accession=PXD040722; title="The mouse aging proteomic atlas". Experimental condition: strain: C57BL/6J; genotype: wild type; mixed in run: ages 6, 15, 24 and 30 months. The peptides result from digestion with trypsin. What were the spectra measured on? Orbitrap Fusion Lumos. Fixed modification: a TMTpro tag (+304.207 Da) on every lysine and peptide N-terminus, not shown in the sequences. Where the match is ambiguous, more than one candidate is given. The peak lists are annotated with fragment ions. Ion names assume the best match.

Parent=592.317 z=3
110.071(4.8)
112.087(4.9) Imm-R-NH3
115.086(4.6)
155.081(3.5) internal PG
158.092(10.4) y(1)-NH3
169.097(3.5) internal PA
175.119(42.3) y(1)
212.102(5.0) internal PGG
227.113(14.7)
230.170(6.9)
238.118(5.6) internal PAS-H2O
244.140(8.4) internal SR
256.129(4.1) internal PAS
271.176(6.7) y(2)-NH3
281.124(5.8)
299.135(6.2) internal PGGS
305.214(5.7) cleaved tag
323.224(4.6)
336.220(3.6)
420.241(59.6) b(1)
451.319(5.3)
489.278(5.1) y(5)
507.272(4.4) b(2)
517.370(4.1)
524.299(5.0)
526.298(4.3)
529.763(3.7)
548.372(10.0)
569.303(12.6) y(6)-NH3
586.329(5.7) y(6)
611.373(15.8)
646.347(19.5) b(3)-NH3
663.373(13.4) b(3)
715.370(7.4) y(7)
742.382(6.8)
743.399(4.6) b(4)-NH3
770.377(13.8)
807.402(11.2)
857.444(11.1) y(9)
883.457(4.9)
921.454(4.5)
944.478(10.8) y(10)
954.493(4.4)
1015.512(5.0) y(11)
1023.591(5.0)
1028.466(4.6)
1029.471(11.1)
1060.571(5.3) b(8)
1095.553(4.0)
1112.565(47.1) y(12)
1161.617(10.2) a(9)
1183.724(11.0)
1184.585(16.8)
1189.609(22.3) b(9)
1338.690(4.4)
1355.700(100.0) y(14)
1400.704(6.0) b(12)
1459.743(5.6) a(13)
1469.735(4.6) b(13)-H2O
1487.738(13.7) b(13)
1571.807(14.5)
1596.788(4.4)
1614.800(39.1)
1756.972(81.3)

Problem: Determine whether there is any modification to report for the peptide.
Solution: No, none to report.

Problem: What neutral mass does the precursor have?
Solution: By the relation M = (m/z − 1.00728) × 3, M is 1773.929 Da.

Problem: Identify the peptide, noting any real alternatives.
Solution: DSRPASAAEPGGSLR 99%

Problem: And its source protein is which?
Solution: Phospholipid transfer protein C2CD2L (C2cd2l, Q80X80), residues 47 to 61.

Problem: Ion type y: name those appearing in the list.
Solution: y1, y5, y6, y7, y9, y10, y11, y12 and y14.

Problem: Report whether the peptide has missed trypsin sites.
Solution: None.

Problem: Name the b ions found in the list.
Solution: b1, b2, b3, b8, b9, b12 and b13.